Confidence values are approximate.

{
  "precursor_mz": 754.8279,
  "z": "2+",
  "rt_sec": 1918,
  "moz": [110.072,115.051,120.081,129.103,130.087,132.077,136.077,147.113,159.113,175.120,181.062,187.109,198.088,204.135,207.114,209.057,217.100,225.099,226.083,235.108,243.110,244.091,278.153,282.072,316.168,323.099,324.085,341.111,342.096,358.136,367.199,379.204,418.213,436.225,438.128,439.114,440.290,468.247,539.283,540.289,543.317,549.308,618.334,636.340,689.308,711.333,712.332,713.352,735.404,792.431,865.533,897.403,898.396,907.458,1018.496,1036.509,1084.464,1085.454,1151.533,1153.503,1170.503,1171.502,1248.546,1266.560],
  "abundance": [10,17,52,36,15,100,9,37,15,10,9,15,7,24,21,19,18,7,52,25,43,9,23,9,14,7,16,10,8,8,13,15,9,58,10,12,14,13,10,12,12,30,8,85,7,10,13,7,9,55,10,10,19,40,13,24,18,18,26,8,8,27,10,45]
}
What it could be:
  NQDDEDGVSLGTMK (99%)
Modified residues: none; Elemental formula: C59H97N17O27S; Error: -3.2 ppm; Explained intensity: 53%; Bonds covered: 12 of 13; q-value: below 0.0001; Precursor neutral mass: 1507.641 Da; Residues the ladder does not order: N1-Q2
Assigned peaks:
m/z 129.103: y1-H2O
m/z 130.087: y1-NH3
m/z 147.113: y1
m/z 159.113: internal-VS-CO
m/z 187.109: internal-VS
m/z 225.099: b2-H2O
m/z 226.083: b2-NH3
m/z 243.110: b2
m/z 244.091: internal-QD
m/z 278.153: y2
m/z 341.111: b3-NH3
m/z 358.136: b3
m/z 379.204: y3
m/z 418.213: y4-H2O
m/z 436.225: y4
m/z 549.308: y5
m/z 618.334: y6-H2O
m/z 636.340: y6
m/z 735.404: y7
m/z 792.431: y8
m/z 907.458: y9
m/z 1018.496: y10-H2O
m/z 1036.509: y10
m/z 1151.533: y11
m/z 1248.546: y12-H2O
m/z 1266.560: y12

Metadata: Proteolysis was carried out with trypsin. Frag. method: HCD.